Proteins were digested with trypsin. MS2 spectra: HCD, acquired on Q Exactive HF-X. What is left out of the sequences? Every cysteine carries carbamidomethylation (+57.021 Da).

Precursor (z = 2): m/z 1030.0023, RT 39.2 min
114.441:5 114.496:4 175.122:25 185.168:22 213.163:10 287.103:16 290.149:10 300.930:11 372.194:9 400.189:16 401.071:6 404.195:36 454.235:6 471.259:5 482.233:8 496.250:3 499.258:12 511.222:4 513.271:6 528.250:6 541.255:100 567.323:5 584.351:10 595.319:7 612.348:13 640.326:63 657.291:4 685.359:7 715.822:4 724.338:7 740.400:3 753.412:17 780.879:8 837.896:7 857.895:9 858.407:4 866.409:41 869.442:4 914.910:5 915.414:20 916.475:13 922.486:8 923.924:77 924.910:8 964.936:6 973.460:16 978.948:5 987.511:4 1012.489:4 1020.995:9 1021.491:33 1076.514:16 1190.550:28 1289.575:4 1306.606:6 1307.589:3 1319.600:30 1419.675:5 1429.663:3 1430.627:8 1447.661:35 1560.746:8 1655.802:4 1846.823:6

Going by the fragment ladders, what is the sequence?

Precursor record: m/z 1030.0023 | charge 2+ | neutral mass 2057.990 Da.

Reading the y ions from the C-terminus, with water plus a proton (19.018) as the start:
y1 175.122: +156.104 = R
y2 290.149: +115.027 = D
y3 404.195: +114.046 = N
y4 541.255: +137.060 = H
y5 640.326: +99.071 = V
y6 753.412: +113.086 = L/I
y7 916.475: +163.063 = Y
y8 1076.514: +160.039 = C(+57.02)
y9 1190.550: +114.036 = N
y10 1319.600: +129.050 = E
y11 1447.661: +128.061 = Q
y12 1560.746: +113.085 = L/I
y? 1846.823: +286.077 = an unresolved gap
Subtracting the last y ion from MH+: 212.17 = an unresolved gap

b-ion series, N-terminus onward, starting at 1.007 (a proton):
b2 213.163: +212.156 = a gap that may be L/I + V (this step gives no order)
b? 499.258: +286.095 = an unresolved gap
b? 612.348: +113.090 = L/I
b? 740.400: +128.052 = Q
b? 869.442: +129.042 = E
b? 1419.675: +550.233 = an unresolved gap
b? 1655.802: +236.127 = a gap that may be H + V (this step gives no order)
Delta mass, final b ion to full peptide (MH+ minus water): 385.18 = an unresolved gap

These steps get as far as (212.156 Da)(286.095 Da)LQENCYLVHNDR, leaving the gaps open. L = Leu or Ile.

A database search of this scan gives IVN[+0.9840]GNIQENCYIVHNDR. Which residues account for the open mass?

212.156 = IV (calculated 212.152)
286.095 = N[+0.9840]GN (calculated 286.091)
Peptide mass: 2057.959 Da (calculated).

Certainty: 0.99
Fragment assignments: 175.122: y(1), 290.149: y(2), 404.195: y(3), 541.255: y(4), 640.326: y(5), 753.412: y(6), 916.475: y(7), 1076.514: y(8), 1190.550: y(9), 1319.600: y(10), 1447.661: y(11), 724.338: y(11)^2, 1560.746: y(12), 780.879: y(12)^2, 837.896: y(13)^2, 866.409: y(14)^2, 1846.823: y(15), 923.924: y(15)^2, 973.460: y(16)^2, 213.163: b(2), 499.258: b(5), 612.348: b(6), 740.400: b(7), 869.442: b(8), 1419.675: b(12), 1655.802: b(14), 1430.627: y(11)-17, 715.822: y(11)-17^2, 857.895: y(14)-17^2, 914.910: y(15)-18^2, 915.414: y(15)-17^2, 964.936: y(16)-17^2, 482.233: b(5)-17, 595.319: b(6)-17, 1289.575: b(11)-17, 185.168: a(2), 471.259: a(5), 584.351: a(6), 1020.995: prec-18^2, 1021.491: prec-17^2, 287.103: internal-N[+0.9840]GN, 400.189: internal-N[+0.9840]GNI